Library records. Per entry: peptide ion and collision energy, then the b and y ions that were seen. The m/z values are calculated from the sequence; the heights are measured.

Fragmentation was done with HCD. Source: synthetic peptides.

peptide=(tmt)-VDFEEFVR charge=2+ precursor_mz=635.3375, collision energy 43
175.119 100 y1
274.187 11 y2
329.239 23 b1
421.256 34 y3
444.266 70 b2
550.298 27 y4
591.334 28 b3
679.341 4 y5
720.377 48 b4
826.409 49 y6
849.419 63 b5
941.436 12 y7
996.488 12 b6

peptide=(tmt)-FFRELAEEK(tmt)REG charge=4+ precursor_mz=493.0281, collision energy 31
340.708 30 b3^2
359.724 100 y4^2
377.239 17 b1
405.229 16 b4^2
424.245 37 y5^2
461.771 8 b5^2
488.767 43 y6^2
497.290 12 b6^2
524.285 94 y7^2
536.977 36 b9^3
561.811 35 b7^2
580.827 31 y8^2
626.332 65 b8^2
645.349 36 y9^2

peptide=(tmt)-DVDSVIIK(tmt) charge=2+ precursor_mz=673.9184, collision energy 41
345.197 80 b1
376.276 73 y1
444.266 18 b2
489.360 50 y2
559.292 100 b3
602.444 35 y3
646.325 84 b4
701.512 7 y4
745.393 74 b5
788.544 22 y5
858.477 46 b6
903.571 8 y6
971.561 12 b7
1002.640 6 y7

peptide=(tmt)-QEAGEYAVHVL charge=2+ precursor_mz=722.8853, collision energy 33
231.170 4 y2
358.229 4 b1
368.229 32 y3
467.298 3 y4
487.271 5 b2
538.335 2 y5
558.308 4 b3
607.804 100 b9^2
615.330 3 b4
657.338 28 b10^2
701.398 4 y6
744.373 26 b5
907.436 17 b6
978.473 54 b7
1077.541 84 b8

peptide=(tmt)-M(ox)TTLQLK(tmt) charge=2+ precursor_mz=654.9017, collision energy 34
376.276 100 y1
377.206 32 b1
478.253 13 b2
489.360 57 y2
579.301 13 b3
617.418 62 y3
692.385 14 b4
730.502 40 y4
820.444 16 b5
831.550 82 y5
932.598 51 y6